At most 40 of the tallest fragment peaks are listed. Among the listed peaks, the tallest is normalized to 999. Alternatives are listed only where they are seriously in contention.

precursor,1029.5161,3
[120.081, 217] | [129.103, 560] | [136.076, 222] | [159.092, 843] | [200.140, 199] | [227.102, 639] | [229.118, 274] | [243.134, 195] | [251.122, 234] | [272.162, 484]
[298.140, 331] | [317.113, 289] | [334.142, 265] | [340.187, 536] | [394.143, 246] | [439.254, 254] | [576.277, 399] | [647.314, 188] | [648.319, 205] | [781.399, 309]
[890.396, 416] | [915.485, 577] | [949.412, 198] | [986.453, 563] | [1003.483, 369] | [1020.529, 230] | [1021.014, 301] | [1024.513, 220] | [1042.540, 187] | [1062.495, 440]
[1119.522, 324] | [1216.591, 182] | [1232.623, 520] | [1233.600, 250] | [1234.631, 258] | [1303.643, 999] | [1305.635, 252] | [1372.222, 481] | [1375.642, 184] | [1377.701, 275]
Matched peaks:
334.14 y2 +WE
576.28 y4 +KN
647.31 y5 +A
890.40 y7 +NE
1003.48 y8 +L
1216.59 y10 +NV
394.14 b3 +MFD
949.41 b7
1062.50 b8 +I
1119.52 b9 +G
1232.62 b10 +L
1303.64 b11 +A
1042.54 b18++
986.45 y8-NH3
251.12 a2
200.14 internal AK
227.10 internal PE
229.12 internal VE
243.13 internal EI
298.14 internal APE
340.19 internal PEI
439.25 internal PEIV
120.08 Imm-F
136.08 Imm-Y
159.09 Imm-W
Candidate sequences:
- MFDYKTYIGLAPEIVENVLNEAKNWE (probable)
Modifications: none
Theoretical neutral mass: 3085.5107 Da
Mass error: +5.1 ppm
Intensity explained: 65%
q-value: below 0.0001
From protein: Adenylosuccinate lyase (purB, Q6LYM0)
Residues: 424-449
Organism: Methanococcus maripaludis
Stretches of unproven order: M1-D3, Y4-Y7, P12-E16, N17-V18, N20-E21, K23-N24, W25-E26

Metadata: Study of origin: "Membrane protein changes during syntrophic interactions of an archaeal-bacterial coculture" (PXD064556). The study covers Nitratidesulfovibrio vulgaris str. Hildenborough and Methanococcus maripaludis S2. Conditions of this sample: treatment: monoculture; material: whole cells; medium: CCMA medium, anaerobic, 37 °C; time: stationary phase. Enzyme used for proteolysis: trypsin. Recorded with HCD fragmentation (instrument: Orbitrap Exploris 480).